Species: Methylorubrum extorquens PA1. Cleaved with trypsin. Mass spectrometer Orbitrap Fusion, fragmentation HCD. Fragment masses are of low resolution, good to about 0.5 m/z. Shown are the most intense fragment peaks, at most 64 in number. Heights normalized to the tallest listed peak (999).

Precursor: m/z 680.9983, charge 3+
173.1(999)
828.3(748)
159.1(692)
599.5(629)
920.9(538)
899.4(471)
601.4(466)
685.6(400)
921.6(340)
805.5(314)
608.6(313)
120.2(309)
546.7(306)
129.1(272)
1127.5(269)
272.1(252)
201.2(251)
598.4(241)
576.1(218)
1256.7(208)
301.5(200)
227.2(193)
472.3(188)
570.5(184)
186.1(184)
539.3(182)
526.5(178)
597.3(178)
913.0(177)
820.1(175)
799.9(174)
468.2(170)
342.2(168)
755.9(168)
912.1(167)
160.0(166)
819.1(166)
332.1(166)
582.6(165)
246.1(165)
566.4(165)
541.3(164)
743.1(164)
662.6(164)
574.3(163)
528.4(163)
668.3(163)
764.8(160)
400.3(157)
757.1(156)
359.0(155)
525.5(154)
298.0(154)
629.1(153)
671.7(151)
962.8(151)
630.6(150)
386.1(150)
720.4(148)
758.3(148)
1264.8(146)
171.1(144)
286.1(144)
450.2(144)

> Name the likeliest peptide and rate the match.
{"TVWGDLIELDYHSEHAR": "99%"}

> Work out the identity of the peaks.
173.1 = a2 | 828.3 = y14^2 | 159.1 = imm. W | 599.5 = y5 | 920.9 = y15^2 | 899.4 = y7 | 685.6 = y11^2 | 1127.5 = y9 | 201.2 = b2 | 1256.7 = y10 | 246.1 = y2 | 541.3 = b5-H2O | 629.1 = y10^2

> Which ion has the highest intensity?
Identity of m/z 173.1: a2 - the first 2 residues (TV), charge 1+, minus CO.

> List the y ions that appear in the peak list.
y2, y5, y7, y9, y10, y11, y14 and y15.